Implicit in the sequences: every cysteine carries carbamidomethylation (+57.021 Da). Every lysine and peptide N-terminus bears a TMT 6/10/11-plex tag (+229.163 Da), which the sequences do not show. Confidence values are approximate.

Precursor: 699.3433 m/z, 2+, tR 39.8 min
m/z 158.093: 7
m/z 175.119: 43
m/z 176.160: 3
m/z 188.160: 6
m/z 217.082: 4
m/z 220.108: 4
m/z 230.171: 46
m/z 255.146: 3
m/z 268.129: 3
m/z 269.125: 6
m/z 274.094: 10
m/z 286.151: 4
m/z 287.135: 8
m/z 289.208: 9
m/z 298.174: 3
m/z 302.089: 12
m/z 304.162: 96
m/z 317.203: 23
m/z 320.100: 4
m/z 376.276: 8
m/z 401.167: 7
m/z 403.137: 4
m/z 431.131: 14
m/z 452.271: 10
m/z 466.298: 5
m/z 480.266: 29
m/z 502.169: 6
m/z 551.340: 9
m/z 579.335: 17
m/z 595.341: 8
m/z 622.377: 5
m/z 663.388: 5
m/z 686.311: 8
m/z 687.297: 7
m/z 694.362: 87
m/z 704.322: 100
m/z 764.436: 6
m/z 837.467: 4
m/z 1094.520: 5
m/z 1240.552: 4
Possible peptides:
1. SYVDPSTDER [confident]
Mods: only the fixed ones
Calculated monoisotopic mass: 1396.6673 Da
Intensity explained: 81%
Bonds covered: 6 of 9
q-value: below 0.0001
Precursor neutral mass: 1396.672 Da
Order not shown by the fragments: P5-D8
Peaks accounted for: 175.119 [y1], 304.162 [y2], 704.322 [y6], 317.203 [b1], 480.266 [b2], 579.335 [b3], 694.362 [b4], 1094.520 [b8], 158.093 [y1-NH3], 286.151 [y2-H2O], 287.135 [y2-NH3], 686.311 [y6-H2O], 687.297 [y6-NH3], 289.208 [a1], 452.271 [a2], 551.340 [a3], 217.082 [int TD], 401.167 [int DPST], 230.171 [whole tag]

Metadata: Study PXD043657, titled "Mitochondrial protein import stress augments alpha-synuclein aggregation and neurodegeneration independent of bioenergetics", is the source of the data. Sample from Mus musculus. Mouse model of Parkinson disease expressing A53T alpha-synuclein was compared with the same model carrying a mild mitochondrial protein import clogger (Ant1 mutant). Detergent-insoluble fractions of spinal cord were analysed by TMT proteomics to find co-aggregating mitochondrial proteins. The sample: material: spinal cord, Triton X-100 insoluble fraction; extract: 0.5% Triton X-100 insoluble fraction. Proteins were digested with trypsin. What were the spectra measured on? Orbitrap Fusion Lumos.